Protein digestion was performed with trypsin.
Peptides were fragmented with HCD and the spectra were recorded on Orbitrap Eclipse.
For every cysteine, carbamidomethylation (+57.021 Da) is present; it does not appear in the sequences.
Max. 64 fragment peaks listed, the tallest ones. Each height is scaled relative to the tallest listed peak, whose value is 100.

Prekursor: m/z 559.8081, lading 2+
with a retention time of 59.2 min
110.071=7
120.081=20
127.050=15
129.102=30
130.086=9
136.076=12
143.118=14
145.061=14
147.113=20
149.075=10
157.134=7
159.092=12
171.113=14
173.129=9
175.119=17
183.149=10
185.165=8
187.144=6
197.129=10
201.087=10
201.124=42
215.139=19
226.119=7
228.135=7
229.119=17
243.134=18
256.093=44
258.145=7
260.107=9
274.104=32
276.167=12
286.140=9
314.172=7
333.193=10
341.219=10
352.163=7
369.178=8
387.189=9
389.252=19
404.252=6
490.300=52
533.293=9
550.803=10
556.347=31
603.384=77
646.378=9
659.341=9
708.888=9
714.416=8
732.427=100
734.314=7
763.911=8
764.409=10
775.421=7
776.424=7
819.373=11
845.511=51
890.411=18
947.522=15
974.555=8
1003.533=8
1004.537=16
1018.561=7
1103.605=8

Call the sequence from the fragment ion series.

The 2+ precursor at m/z 559.8081 corresponds to a neutral mass of 1117.602 Da.

Take water plus a proton (19.018) as the start and read the y series from the C-terminus:
y1 175.119: +156.101 = R
y2 276.167: +101.048 = T
y3 389.252: +113.085 = L/I
y4 490.300: +101.048 = T
y5 603.384: +113.084 = L/I
y6 732.427: +129.043 = E
y7 845.511: +113.084 = L/I
y8 974.555: +129.044 = E
Difference between MH+ and the last y ion: 144.05 = a gap, perhaps G + S

b series (read from the N-terminus; start 1.007, a proton):
b2 145.061: +144.054 = a gap, perhaps G + S
b3 274.104: +129.043 = E
b4 387.189: +113.085 = L/I

Putting the steps together: <gap 144.054>ELELTLTR. This is not a full sequence. L = Leu or Ile.

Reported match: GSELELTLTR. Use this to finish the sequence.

144.054 Da is GS, whose residues add up to 144.053.
The whole peptide comes to 1117.598 Da, against 1117.602 measured.

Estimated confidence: near certain, 99%
Identified fragments:
b2-H2O+	127.050
b2+	145.061
y1+	175.119
LT-CO internal	187.144
LT-H2O internal	197.129
LT internal	215.139
EL internal	243.134
b3-H2O+	256.093
b3+	274.104
y2+	276.167
b4-H2O+	369.178
b4+	387.189
y3+	389.252
y4+	490.300
parent-H2O++	550.803
y5+	603.384
y6-H2O+	714.416
y6+	732.427
y7+	845.511
y8+	974.555
Likely interfering peptide: VADYIPQLAK, charge 2, m/z 559.32; its peaks: y1+ 147.113, b2+ 171.113, b3+ 286.140, y5+ 556.347, b6+ 659.341, y8+ 947.522, y9+ 1018.561